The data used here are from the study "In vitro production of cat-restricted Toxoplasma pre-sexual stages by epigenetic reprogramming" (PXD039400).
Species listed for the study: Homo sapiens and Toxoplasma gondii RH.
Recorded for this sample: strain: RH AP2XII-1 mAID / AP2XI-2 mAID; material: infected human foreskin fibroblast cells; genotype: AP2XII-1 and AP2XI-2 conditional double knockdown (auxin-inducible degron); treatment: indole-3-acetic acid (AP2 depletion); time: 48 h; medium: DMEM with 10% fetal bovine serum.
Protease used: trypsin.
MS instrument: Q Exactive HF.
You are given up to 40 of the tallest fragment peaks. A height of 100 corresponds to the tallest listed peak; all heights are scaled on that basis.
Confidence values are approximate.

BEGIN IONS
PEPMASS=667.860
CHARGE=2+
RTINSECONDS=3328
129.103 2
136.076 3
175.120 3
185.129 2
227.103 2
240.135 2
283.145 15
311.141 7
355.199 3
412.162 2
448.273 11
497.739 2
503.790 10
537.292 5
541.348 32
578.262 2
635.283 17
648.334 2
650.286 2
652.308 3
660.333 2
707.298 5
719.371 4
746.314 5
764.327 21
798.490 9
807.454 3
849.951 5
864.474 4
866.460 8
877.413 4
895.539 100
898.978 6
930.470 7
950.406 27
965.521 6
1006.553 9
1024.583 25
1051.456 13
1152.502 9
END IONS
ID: YFEPEKPVVAR
Confidence: 99%
Modified residues: none; Chemical formula: C63H95N15O17; Explained intensity: 55%
Peak labels: y1 +R at 175.12, y5 at 541.35, y7 +EK at 798.49, y8 +P at 895.54, y8++ at 448.27, y9 +E at 1024.58, b2 +YF at 311.14, y9-H2O++ at 503.79, a2 at 283.15, internal-EP at 227.10, internal-PEK at 355.20, imm. Y at 136.08